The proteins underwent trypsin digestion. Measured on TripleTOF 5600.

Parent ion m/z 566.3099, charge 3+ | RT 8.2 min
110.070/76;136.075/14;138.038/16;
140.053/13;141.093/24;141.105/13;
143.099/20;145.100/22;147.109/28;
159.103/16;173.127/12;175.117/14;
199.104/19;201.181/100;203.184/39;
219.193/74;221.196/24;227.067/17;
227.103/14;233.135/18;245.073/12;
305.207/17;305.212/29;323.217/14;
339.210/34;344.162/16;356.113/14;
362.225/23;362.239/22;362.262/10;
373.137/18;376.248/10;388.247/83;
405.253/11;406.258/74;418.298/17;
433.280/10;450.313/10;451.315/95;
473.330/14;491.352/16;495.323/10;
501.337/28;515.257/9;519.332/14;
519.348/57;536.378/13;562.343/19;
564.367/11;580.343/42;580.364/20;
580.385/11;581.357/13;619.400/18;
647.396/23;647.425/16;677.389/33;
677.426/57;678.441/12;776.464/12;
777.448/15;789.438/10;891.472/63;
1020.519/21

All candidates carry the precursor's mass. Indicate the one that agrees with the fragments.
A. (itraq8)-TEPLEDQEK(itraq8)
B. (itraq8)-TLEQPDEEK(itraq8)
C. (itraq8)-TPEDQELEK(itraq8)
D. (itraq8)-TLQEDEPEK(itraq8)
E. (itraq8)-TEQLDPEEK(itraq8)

Answer: D

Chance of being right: 0.99
Fragment matches: [(305.21, "cleaved tag"), (339.21, "y3++"), (373.14, "internal QED"), (406.26, "b1+"), (451.32, "y1+"), (491.35, "a2+"), (501.34, "b2-H2O+"), (519.35, "b2+"), (562.34, "y2-H2O+"), (580.36, "y2+"), (619.40, "a3+"), (647.40, "b3+"), (677.43, "y3+"), (789.44, "y4-NH3+"), (891.47, "b5+"), (1020.52, "b6+")]